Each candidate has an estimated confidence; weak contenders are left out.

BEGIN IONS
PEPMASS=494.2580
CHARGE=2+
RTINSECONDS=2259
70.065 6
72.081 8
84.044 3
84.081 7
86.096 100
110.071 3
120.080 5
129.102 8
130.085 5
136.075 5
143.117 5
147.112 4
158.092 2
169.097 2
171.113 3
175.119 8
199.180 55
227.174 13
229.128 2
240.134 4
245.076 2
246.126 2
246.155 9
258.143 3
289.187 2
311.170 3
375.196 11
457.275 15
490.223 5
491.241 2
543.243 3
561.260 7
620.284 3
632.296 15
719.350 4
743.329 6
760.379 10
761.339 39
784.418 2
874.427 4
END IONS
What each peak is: {"y1": 175.119, "y2": 246.155, "y3": 375.196, "y4": 490.223, "y5": 561.260, "y6": 632.296, "y7": 761.339, "y8": 874.427, "b2": 227.174, "y1-NH3": 158.092, "y2-NH3": 229.128, "y7-H2O": 743.329, "a2": 199.180, "int. DE": 245.076, "imm(E-H2O)": 84.044, "imm(L/I)": 86.096}
ID: LIEAADEAR
Certainty: secure
Chemical formula: C41H70N12O16
Intensity explained: 71%
Cleavages seen: 8 of 8
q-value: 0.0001
Protein's organism: Mytilus edulis
Observed mass: 986.501 Da
Residues the ladder does not order: none

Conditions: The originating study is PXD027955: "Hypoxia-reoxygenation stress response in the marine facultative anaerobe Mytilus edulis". Taxon: Mytilus edulis. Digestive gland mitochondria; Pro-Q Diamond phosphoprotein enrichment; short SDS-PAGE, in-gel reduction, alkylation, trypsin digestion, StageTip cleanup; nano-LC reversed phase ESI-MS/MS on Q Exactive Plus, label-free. Conditions of this sample: material: digestive gland mitochondria; extract: phosphoprotein enrichment; treatment: hypoxia-reoxygenation (10 min anoxia, 15 min reoxygenation). Proteolytic enzyme: trypsin.